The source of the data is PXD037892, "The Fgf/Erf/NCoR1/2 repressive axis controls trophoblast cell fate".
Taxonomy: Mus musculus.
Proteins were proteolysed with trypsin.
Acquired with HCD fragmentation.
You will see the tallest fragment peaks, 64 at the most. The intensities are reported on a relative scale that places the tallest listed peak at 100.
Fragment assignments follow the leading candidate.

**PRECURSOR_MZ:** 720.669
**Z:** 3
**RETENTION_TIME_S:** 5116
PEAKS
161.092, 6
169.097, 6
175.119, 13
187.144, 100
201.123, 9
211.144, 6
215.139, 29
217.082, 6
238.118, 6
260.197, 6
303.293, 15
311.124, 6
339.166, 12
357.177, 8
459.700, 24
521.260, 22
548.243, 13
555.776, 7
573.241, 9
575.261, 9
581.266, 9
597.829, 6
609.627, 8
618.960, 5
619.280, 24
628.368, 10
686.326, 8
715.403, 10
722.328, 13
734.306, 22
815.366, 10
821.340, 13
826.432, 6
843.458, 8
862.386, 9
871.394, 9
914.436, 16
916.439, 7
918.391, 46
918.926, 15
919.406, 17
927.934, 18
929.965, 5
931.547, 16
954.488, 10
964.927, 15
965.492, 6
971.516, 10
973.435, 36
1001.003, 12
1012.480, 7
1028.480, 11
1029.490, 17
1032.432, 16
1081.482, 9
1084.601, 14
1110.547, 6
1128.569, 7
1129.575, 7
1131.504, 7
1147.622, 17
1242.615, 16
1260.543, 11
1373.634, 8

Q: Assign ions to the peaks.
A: 187.144 = a_2, 918.391 = y_9, 973.435 = y_18^2, 215.139 = b_2, 619.280 = y_6, 459.700 = y_9^2, 734.306 = y_7, 1032.432 = y_10, 1242.615 = b_11, 964.927 = y_18-NH3^2, 821.340 = y_8, 548.243 = y_5, 175.119 = y_1, 1260.543 = y_12, 1373.634 = y_13, 1129.575 = b_10+i, 1128.569 = b_10, 1131.504 = y_11, 1012.480 = b_9-NH3

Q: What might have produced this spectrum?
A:
#1 TIASNYHLEVNPSDAGNSDR	99%